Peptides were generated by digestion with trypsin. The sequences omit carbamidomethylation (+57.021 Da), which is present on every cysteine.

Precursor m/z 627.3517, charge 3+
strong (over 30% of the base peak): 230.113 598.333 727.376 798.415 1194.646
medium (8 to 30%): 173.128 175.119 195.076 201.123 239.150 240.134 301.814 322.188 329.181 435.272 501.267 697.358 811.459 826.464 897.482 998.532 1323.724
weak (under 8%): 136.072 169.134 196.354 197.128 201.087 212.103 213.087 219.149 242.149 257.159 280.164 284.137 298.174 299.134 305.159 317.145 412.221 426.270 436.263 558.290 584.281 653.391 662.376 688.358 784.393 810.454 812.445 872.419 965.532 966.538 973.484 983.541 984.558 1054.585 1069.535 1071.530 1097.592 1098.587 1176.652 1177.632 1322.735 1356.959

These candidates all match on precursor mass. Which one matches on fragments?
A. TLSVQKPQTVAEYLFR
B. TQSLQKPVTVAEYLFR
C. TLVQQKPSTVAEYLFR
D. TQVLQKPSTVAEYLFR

B

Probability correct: 90%
Ion assignments: y10 1194.646 | y6 798.415 | b2 230.113 | y5 727.376 | y4 598.333 | y8 998.532 | y7 897.482 | internal SL-CO 173.128 | internal SL 201.123 | y1 175.119 | y2 322.188 | y3 435.272 | internal QSL 329.181 | internal PV-CO 169.134 | b3 317.145 | b2-H2O 212.103 | internal LQ 242.149 | internal QK 257.159 | internal PV 197.128 | b3-H2O 299.134 | b2-NH3 213.087 | b4-H2O 412.221 | y10-NH3 1177.632 | b9 983.541 | y11 1322.735 | internal KPVT 426.270 | y10-H2O 1176.652 | b9-NH3 966.538 | b9-H2O 965.532 | y9 1097.592 | b5 558.290 | y2-NH3 305.159 | internal PVT 298.174 | internal AE 201.087 | internal PVT-H2O 280.164
Likely also present: FVEAHLIPTSPWPAGEK [z=3] - y5 501.267 | b5 584.281 | y7 784.393 | b7 810.454 | y10 1069.535